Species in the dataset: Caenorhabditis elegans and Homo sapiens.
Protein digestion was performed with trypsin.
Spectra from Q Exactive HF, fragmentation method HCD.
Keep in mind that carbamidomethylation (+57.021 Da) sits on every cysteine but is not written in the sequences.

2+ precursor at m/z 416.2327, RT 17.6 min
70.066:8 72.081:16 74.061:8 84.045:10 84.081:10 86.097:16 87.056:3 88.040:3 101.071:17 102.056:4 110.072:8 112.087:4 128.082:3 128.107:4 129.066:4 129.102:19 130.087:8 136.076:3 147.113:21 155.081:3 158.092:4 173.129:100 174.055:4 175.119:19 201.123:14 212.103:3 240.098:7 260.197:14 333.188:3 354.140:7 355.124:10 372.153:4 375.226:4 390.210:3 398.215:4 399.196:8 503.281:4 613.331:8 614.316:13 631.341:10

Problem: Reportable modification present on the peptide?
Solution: No, nothing to report.

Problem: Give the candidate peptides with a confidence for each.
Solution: {"TVQQDIK": 0.99}

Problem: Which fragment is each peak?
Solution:
imm V: 72.081
a1: 74.061
imm Q-17: 84.045
imm K-17: 84.081
imm L/I: 86.097
imm D: 88.040
imm Q: 101.071
y1-18: 129.102
y1-17: 130.087
y1: 147.113
a2: 173.129
b2: 201.123
y2: 260.197
int(QQD): 372.153
y3: 375.226
y4: 503.281
y5-18: 613.331
y5-17: 614.316
y5: 631.341

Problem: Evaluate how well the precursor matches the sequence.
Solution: +1.3 ppm, based on a calculated m/z of 416.2322.

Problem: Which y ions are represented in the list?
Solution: y1, y2, y3, y4 and y5.